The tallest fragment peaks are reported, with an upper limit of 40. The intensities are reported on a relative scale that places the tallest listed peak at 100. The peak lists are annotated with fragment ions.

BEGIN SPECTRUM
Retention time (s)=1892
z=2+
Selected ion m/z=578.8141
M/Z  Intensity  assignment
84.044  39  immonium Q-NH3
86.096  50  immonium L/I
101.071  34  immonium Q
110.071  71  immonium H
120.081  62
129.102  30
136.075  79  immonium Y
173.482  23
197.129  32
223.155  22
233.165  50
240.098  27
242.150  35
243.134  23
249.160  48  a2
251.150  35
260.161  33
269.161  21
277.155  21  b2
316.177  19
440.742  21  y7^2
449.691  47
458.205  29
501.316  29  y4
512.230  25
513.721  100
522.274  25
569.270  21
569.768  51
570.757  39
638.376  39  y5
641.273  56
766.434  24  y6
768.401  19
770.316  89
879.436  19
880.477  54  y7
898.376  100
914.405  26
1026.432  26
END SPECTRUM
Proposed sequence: YLNQHVNRI
Confidence in the match: 99%
Mods: none | Chemical formula: C51H81N17O14 | Monoisotopic mass: 1155.6149 Da | Share of listed intensity explained: 32% | Bond coverage: 4 of 8 | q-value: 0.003 | Source protein: Nucleolar and spindle-associated protein 1 (NUSAP1, Q9BXS6) | Location: 388-396 | Species: Homo sapiens | Neutral mass: 1155.614 Da
Likely interfering peptide: HLM[+15.9949]NEEQQL, charge 2, m/z 579.27; its peaks: 251.15 b2, 260.16 y2, 512.23 b4, 641.27 b5, 770.32 b6, 898.38 b7, 1026.43 b8

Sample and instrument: The analysed material came from Homo sapiens. Sample details: run type: fraction series; strain: SK-N-MC expressing HLA-A*02:01; material: cells; health: Ewing sarcoma; treatment: interferon gamma; dose: 100 IU/mL; time: 24 h; extract: HLA class I peptides (bb7.2 immunoprecipitation); fraction: 4. Digestion enzyme: none used. Spectra were recorded on Orbitrap Fusion using HCD fragmentation.